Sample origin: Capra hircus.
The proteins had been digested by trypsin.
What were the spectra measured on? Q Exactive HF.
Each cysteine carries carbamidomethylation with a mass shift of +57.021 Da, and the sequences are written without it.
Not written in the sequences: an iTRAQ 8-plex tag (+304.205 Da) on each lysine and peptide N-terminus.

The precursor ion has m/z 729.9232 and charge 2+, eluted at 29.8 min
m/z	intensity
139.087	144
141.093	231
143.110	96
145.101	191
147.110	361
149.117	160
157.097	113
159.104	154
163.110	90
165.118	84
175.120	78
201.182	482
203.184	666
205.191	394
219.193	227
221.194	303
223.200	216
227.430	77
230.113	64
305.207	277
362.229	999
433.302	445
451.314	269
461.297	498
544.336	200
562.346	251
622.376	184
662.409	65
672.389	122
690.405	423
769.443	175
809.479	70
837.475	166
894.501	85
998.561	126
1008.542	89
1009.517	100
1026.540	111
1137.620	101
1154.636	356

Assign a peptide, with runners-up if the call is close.
GVTQFGNK - 0.99

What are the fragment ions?
362.229 is b1, 461.297 is b2, 433.302 is a2, 690.405 is b4, 451.314 is y1, 562.346 is b3, 544.336 is b3-H2O, 622.376 is y3, 769.443 is y4, 837.475 is b5, 998.561 is y6, 672.389 is b4-H2O, 1008.542 is b7, 894.501 is b6, 809.479 is a5, 662.409 is a4, 230.113 is internal TQ

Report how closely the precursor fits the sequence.
We calculate m/z 729.9299, so the error is -9.1 ppm.

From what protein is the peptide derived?
Cleavage and polyadenylation specificity factor subunit 5 (NUDT21, A0A452G8A2), residues 16 to 23.

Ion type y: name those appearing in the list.
y1, y3, y4 and y6.

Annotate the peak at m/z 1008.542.
The ion observed at m/z 1008.542 is b7. It represents the first 7 residues (GVTQFGN), charge 1+.